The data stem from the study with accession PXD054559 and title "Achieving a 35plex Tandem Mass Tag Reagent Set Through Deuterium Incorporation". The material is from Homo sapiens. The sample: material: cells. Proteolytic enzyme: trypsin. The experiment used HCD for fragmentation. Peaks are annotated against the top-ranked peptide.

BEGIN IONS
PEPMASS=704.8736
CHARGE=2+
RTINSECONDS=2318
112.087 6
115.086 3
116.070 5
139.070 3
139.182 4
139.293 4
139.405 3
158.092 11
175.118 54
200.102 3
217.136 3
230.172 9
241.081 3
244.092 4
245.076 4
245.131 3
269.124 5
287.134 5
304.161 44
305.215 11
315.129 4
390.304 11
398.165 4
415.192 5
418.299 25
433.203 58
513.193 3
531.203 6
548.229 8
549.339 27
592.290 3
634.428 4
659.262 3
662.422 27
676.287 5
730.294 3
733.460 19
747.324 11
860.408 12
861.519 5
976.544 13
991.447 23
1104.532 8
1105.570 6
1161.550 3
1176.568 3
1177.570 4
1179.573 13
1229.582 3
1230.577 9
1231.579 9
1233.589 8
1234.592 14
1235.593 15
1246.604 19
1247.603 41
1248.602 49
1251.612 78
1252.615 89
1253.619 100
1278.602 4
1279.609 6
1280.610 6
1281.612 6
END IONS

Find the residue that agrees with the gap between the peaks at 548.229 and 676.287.
Difference 128.058, in line with glutamine (Q) (residue mass 128.059).

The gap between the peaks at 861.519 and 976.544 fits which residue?
For a gap of 115.025, the match is aspartate (D), with residue mass 115.027.

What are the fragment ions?
y(3) at 433.203 | y(1) at 175.118 | y(2) at 304.161 | b(2) at 549.339 | b(3) at 662.422 | b(1) at 418.299 | y(8) at 991.447 | b(4) at 733.460 | b(6) at 976.544 | y(7) at 860.408 | y(6) at 747.324 | whole tag at 305.215 | a(1) at 390.304 | y(1)-NH3 at 158.092 | y(4) at 548.229 | imm(R-NH3) at 112.087 | y(4)-NH3 at 531.203 | y(5) at 676.287 | b(5) at 861.519 | y(2)-NH3 at 287.134 | y(3)-H2O at 415.192 | int(QD) at 244.092 | int(DE) at 245.076 | int(AQD) at 315.129 | a(3) at 634.428 | y(5)-NH3 at 659.262 | int(AQ) at 200.102 | int(ML) at 245.131 | y(6)-NH3 at 730.294 | int(ML-CO) at 217.136

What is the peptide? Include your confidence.
(+304.21)-LMLAQDEER
Estimated probability: 0.99
Runners-up: none

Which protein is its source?
Exportin-T (XPOT, O43592), residues 635 to 643.